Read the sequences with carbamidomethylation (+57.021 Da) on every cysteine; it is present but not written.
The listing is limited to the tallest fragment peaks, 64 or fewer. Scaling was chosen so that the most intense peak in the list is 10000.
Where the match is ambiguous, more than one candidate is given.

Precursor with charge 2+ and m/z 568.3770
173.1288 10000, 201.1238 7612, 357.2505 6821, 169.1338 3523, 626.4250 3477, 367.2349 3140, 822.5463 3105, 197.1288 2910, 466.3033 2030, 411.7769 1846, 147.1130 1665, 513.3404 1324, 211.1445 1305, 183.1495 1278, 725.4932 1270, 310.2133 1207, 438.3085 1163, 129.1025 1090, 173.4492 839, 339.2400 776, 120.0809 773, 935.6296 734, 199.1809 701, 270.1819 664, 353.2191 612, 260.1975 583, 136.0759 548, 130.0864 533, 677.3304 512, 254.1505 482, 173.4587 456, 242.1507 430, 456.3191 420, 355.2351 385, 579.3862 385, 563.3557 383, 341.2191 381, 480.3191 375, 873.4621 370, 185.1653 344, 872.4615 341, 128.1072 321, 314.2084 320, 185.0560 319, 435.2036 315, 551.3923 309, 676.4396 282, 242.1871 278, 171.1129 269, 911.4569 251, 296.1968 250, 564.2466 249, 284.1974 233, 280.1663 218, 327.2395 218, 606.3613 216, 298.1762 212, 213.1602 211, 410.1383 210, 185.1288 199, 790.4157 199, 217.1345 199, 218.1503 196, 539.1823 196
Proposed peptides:
1. TVLPVIGVPIK | 99%
Formula: C55H98N12O13
Bonds covered: 9 of 10
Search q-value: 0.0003
Measured neutral mass: 1134.739 Da
Order not fixed by the main ion series: T1-V2
Annotated peaks:
173.1288 10000 = a2, 201.1238 7612 = b2, 357.2505 6821 = y3, 169.1338 3523 = internal-PV-CO, 626.4250 3477 = y6, 367.2349 3140 = internal-PVIG, 822.5463 3105 = y8, 197.1288 2910 = internal-PV, 466.3033 2030 = internal-PVIGV, 411.7769 1846 = y8 2+, 147.1130 1665 = y1, 513.3404 1324 = y5, 211.1445 1305 = internal-LP, 183.1495 1278 = internal-LP-CO, 725.4932 1270 = y7, 310.2133 1207 = internal-VLP, 438.3085 1163 = y4-H2O, 129.1025 1090 = y1-H2O, 173.4492 839 = unknown, 339.2400 776 = y3-H2O, 120.0809 773 = unknown, 935.6296 734 = y9, 199.1809 701 = unknown, 270.1819 664 = internal-VIG, 353.2191 612 = unknown, 260.1975 583 = y2, 136.0759 548 = unknown, 130.0864 533 = y1-NH3, 677.3304 512 = unknown, 254.1505 482 = internal-GVP, 173.4587 456 = unknown, 242.1507 430 = unknown, 456.3191 420 = y4, 355.2351 385 = unknown, 579.3862 385 = unknown, 563.3557 383 = internal-PVIGVP, 341.2191 381 = unknown, 480.3191 375 = unknown, 873.4621 370 = unknown, 185.1653 344 = internal-VL-CO, 872.4615 341 = unknown, 128.1072 321 = unknown, 314.2084 320 = b3, 185.0560 319 = unknown, 435.2036 315 = unknown, 551.3923 309 = unknown, 676.4396 282 = unknown, 242.1871 278 = y2-H2O, 171.1129 269 = internal-IG, 911.4569 251 = unknown, 296.1968 250 = b3-H2O, 564.2466 249 = unknown, 284.1974 233 = unknown, 280.1663 218 = unknown, 327.2395 218 = unknown, 606.3613 216 = unknown, 298.1762 212 = unknown, 213.1602 211 = internal-VL, 410.1383 210 = unknown, 185.1288 199 = unknown, 790.4157 199 = unknown, 217.1345 199 = unknown, 218.1503 196 = unknown, 539.1823 196 = unknown

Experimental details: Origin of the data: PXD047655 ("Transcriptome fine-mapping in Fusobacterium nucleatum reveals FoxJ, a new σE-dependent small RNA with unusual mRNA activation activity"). Sample species: Fusobacterium nucleatum subsp. nucleatum ATCC 23726. enzyme=trypsin. These are HCD spectra acquired on Orbitrap Fusion.